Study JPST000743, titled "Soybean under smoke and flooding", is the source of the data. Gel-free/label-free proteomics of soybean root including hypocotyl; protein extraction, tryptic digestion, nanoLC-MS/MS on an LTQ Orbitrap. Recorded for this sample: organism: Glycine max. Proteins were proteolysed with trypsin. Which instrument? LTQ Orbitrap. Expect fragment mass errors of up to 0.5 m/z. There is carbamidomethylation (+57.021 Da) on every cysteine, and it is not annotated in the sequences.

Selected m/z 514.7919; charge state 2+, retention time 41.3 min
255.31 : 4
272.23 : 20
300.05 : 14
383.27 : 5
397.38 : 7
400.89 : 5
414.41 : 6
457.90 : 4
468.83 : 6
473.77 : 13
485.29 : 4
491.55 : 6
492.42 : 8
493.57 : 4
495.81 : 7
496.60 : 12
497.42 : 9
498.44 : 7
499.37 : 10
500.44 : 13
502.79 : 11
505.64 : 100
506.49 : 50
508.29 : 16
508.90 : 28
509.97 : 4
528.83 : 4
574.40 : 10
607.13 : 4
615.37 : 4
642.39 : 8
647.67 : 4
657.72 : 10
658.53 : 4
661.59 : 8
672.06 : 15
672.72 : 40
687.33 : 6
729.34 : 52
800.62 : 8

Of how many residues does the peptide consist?
9 residues in total.

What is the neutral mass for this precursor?
Mass (neutral) 1027.569 Da, computed as (m/z − 1.00728) × 2.

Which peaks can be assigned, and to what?
- 414.41: y4
- 642.39: y6
- 729.34: y7
- 300.05: b2
- 500.44: b4
- 615.37: b5
- 272.23: a2
- 505.64: precursor-H2O^2+

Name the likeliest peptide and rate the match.
WLSLDPVAK
Confidence in the match: 0.95